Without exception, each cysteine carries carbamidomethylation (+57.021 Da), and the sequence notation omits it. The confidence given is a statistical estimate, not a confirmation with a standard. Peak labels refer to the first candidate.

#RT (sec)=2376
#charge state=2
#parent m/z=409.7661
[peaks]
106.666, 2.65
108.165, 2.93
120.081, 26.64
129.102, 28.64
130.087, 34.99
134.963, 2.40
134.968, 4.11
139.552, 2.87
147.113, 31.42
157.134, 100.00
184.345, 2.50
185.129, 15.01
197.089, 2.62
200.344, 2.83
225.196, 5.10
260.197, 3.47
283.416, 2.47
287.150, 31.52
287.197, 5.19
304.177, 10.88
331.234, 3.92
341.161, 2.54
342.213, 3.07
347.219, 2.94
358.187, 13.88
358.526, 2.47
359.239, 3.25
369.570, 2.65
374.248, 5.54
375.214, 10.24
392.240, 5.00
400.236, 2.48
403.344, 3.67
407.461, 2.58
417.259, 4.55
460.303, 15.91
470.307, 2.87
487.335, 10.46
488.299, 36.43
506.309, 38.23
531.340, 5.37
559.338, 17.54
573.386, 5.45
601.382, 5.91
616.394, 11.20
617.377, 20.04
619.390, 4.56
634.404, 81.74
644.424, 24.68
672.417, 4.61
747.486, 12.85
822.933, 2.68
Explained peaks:
- 157.134: a2
- 634.404: y5
- 488.299: b4
- 130.087: y1-NH3
- 147.113: y1
- 129.102: y1-H2O
- 120.081: imm. F
- 644.424: a6
- 617.377: y5-NH3
- 559.338: b5
- 460.303: a4
- 185.129: b2
- 747.486: y6
- 304.177: internal FR
- 487.335: y4
- 375.214: internal FRA
- 374.248: y6^2+
- 531.340: a5
- 672.417: b6
- 417.259: internal LFR
- 331.234: y3
- 260.197: y2
- 470.307: y4-NH3
Assignment: ALFRALK (almost certain, 99%)
Mods: none | Chemical formula: C39H67N11O8 | Calculated monoisotopic mass: 817.5174 Da | Error: +0.3 ppm | Matched intensity: 74% | Backbone bonds with an ion: 6 of 6 | Neutral mass: 817.518 Da | Stretches of unproven order: none

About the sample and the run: Origin (species): Mus musculus. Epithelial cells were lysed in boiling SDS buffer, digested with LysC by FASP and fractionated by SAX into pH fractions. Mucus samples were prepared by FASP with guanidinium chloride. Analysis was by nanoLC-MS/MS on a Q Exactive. Conditions of this sample: fraction: SAX fraction pH 11. The fragments were produced by HCD.